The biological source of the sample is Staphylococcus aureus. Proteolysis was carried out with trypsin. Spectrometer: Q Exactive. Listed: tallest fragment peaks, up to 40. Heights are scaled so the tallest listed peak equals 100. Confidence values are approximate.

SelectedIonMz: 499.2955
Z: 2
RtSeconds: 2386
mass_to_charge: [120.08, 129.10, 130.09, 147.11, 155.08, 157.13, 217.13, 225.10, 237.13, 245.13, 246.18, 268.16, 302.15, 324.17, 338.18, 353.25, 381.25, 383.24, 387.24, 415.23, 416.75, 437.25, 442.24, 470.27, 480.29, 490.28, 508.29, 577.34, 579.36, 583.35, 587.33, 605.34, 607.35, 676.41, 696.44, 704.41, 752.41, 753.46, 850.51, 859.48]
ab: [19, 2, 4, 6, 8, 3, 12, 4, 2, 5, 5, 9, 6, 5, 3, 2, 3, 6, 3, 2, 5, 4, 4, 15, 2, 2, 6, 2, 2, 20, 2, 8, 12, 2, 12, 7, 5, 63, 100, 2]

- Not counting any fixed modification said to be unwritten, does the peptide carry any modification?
  Nope.

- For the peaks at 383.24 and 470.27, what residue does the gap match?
  The residue matching the gap of 87.03 is serine (S), residue mass 87.03.

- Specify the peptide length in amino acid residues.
  It has 9 residues.

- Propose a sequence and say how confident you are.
    FPGLISHVK	99%

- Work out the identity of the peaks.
  120.08 immonium F
129.10 y1-18
130.09 y1-17
147.11 y1
155.08 internal-PG
217.13 a2
225.10 internal-SH
237.13 internal-HV
245.13 b2
246.18 y2
268.16 internal-PGL
302.15 b3
324.17 internal-SHV
338.18 internal-ISH
381.25 internal-PGLI
383.24 y3
387.24 a4
415.23 b4
416.75 y8-18(2+)
437.25 internal-ISHV
470.27 y4
583.35 y5
605.34 internal-PGLISH
696.44 y6
752.41 b7
753.46 y7
850.51 y8

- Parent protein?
  Uncharacterized epimerase/dehydratase SAV0553 (SAV0553, Q99W56), residues 169 to 177.

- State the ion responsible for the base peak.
  m/z 850.51 is y8: the last 8 residues (PGLISHVK), charge 1+.

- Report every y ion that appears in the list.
  y1, y2, y3, y4, y5, y6, y7 and y8.

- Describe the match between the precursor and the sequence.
  The error is +0.8 ppm relative to the theoretical m/z of 499.2951.